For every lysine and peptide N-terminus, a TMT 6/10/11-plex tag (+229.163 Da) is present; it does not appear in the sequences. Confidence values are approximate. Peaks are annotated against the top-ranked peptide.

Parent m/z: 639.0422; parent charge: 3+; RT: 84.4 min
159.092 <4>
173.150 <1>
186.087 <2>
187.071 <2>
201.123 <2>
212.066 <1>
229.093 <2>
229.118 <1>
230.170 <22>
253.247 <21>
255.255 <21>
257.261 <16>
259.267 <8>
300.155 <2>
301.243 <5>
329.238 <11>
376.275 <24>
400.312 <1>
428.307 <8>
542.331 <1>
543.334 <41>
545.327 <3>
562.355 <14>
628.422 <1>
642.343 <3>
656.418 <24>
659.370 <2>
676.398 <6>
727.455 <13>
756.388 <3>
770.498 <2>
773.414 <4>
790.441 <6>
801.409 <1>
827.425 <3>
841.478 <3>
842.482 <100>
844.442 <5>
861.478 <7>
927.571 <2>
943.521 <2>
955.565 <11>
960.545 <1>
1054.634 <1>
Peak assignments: 376.28 = y1; 562.36 = y2; 676.40 = y3; 790.44 = y4; 861.48 = y5; 960.55 = y6; 329.24 = b1; 428.31 = b2; 543.33 = b3; 656.42 = b4; 727.46 = b5; 842.48 = b6; 955.57 = b7; 1054.63 = b8; 545.33 = y2-NH3; 659.37 = y3-NH3; 773.41 = y4-NH3; 943.52 = y6-NH3; 301.24 = a1; 400.31 = a2; 628.42 = a4; 927.57 = a7; 186.09 = internal AN; 187.07 = internal AD; 201.12 = internal DL-CO; 229.09 = internal NN; 229.12 = internal DL; 300.16 = internal DLA; 159.09 = W immonium; 230.17 = tag ion
Shortlist: {"VVDLADIVANNWK": "confident"}
Formula: C82[13C]8H145N19[15N]2O24
Calculated monoisotopic mass: 1914.0980 Da
Mass error: +3.5 ppm
Cleavages seen: 12 of 12
Neutral mass: 1914.105 Da
Stretches of unproven order: none

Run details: Sample source (organism): Lathyrus oleraceus subsp. oleraceus. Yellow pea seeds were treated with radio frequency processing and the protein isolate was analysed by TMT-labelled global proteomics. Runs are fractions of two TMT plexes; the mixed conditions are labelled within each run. Conditions of this sample: material: seed protein isolate. Digestion of the proteins employed trypsin. Instrument used: Q Exactive.